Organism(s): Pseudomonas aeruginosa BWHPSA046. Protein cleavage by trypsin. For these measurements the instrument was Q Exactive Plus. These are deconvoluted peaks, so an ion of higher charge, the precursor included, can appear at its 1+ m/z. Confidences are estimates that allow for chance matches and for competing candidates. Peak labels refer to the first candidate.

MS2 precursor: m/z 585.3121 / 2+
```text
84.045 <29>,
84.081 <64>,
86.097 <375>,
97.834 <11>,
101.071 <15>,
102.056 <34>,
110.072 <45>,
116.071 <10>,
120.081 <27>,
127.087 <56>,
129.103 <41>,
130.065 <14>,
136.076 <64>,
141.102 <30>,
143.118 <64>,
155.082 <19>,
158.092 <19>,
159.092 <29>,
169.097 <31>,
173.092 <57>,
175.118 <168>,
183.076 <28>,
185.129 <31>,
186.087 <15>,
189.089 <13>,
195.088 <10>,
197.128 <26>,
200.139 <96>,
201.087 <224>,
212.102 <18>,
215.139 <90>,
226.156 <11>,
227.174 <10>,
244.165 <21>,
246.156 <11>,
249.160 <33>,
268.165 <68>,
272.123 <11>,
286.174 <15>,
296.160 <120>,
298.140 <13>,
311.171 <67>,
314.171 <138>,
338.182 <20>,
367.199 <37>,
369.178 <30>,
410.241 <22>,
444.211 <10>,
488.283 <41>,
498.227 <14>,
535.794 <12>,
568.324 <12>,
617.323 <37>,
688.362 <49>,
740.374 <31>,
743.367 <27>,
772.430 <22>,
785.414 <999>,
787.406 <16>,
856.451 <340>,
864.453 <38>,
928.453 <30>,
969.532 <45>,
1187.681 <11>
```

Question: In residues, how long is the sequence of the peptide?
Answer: Peptide length = 11 residues.

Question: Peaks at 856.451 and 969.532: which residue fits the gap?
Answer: Observed difference: 113.081. Matching residue: leucine or isoleucine (L/I). Residue mass: 113.084.

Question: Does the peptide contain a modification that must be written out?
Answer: Negative.

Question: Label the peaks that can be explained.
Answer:
* 175.118 = y1 +R
* 488.283 = y4 +AIE
* 617.323 = y5 +E
* 688.362 = y6 +A
* 785.414 = y7 +P
* 856.451 = y8 +A
* 969.532 = y9 +I
* 201.087 = b2 +EA
* 314.171 = b3 +I
* 158.092 = y1-NH3
* 183.076 = b2-H2O
* 296.160 = b3-H2O
* 367.199 = b4-H2O
* 102.056 = a1
* 173.092 = a2
* 286.174 = a3
* 141.102 = internal AP-CO
* 169.097 = internal AP
* 185.129 = internal AI
* 272.123 = internal AEA
* 298.140 = internal PAE
* 369.178 = internal APAE
* 84.045 = imm(E-H2O)
* 86.097 = imm(L/I)

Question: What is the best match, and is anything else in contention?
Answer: EAIAPAEAIER - 99%

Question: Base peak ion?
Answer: The annotation at m/z 785.414 is y7, which stands for the last 7 residues (PAEAIER), charge 1+.

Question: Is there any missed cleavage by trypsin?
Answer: Count: 0.

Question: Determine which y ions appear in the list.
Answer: y1, y4, y5, y6, y7, y8 and y9.